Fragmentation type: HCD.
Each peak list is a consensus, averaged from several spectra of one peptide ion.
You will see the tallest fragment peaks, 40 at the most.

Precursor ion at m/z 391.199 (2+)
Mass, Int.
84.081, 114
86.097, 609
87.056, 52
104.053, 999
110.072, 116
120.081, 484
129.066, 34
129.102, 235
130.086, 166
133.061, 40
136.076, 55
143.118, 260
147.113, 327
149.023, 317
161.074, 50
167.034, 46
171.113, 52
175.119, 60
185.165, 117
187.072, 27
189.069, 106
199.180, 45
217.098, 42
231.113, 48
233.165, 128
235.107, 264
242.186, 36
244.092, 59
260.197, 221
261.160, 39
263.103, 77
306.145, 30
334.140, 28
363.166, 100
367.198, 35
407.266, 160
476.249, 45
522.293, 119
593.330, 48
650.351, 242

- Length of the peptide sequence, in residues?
  Number of residues: 7.

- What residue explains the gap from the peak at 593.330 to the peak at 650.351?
  The gap is 57.021, which matches glycine (G), residue mass 57.021.

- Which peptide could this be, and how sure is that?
  MGAN[Deamidated]FLK
Confidence: very strong, 99%
Runners-up: none

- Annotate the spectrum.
  147.113 -> y1; 260.197 -> y2; 407.266 -> y3; 522.293 -> y4; 593.330 -> y5; 650.351 -> y6; 189.069 -> b2; 129.102 -> y1-H2O; 130.086 -> y1-NH3; 242.186 -> y2-H2O; 161.074 -> a2; 129.066 -> int(GA); 187.072 -> int(AN[Deamidated]); 233.165 -> int(FL-CO); 235.107 -> int(N[Deamidated]F-CO); 244.092 -> int(GAN[Deamidated]); 261.160 -> int(FL); 263.103 -> int(N[Deamidated]F); 334.140 -> int(AN[Deamidated]F); 84.081 -> imm K-NH3; 86.097 -> imm L/I; 104.053 -> imm M; 120.081 -> imm F